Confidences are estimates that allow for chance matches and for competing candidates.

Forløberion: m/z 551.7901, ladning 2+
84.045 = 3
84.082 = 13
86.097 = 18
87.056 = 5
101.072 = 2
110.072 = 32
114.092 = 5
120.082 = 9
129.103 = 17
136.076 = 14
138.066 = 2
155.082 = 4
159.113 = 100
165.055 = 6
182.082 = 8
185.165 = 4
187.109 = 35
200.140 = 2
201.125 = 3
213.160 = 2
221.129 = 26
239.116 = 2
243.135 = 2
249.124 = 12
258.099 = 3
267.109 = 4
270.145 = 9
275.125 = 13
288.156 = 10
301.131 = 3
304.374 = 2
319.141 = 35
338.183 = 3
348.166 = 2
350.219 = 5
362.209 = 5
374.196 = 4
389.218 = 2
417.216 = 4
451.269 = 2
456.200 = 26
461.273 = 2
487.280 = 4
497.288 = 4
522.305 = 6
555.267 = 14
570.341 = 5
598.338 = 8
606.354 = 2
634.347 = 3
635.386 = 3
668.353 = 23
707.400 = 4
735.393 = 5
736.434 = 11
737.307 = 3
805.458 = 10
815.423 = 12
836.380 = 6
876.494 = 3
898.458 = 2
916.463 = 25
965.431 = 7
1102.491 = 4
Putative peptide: SVTFLVHHY
P(correct): 99%
Next best: none
Molecular formula: C53H75N13O13
Precursor error: +4.5 ppm
Matched intensity: 74%
Backbone bonds with an ion: 7 of 8
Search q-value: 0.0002
Protein: Dual E2 ubiquitin-conjugating enzyme/E3 ubiquitin-protein ligase BIRC6 (BIRC6, Q9NR09)
Ions assigned:
182.082 → y1
319.141 → y2
456.200 → y3
555.267 → y4
668.353 → y5
815.423 → y6
916.463 → y7
187.109 → b2
288.156 → b3
301.131 → y2-H2O
898.458 → y7-H2O
270.145 → b3-H2O
417.216 → b4-H2O
159.113 → a2
185.165 → int. LV-CO
201.125 → int. VT
213.160 → int. LV
221.129 → int. TF-CO
249.124 → int. TF
275.125 → int. HH
350.219 → int. LVH
362.209 → int. TFL
374.196 → int. VHH
461.273 → int. VTFL
487.280 → int. LVHH
497.288 → int. FLVH
86.097 → L/I immonium
110.072 → H immonium
120.082 → F immonium
136.076 → Y immonium

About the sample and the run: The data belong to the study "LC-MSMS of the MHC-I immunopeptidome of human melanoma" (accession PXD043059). Origin (species): Homo sapiens. Recorded for this sample: extract: MHC class I immunoprecipitated peptides. The spectra come from peptides that were not subjected to protease digestion. Instrument used: orbitrap.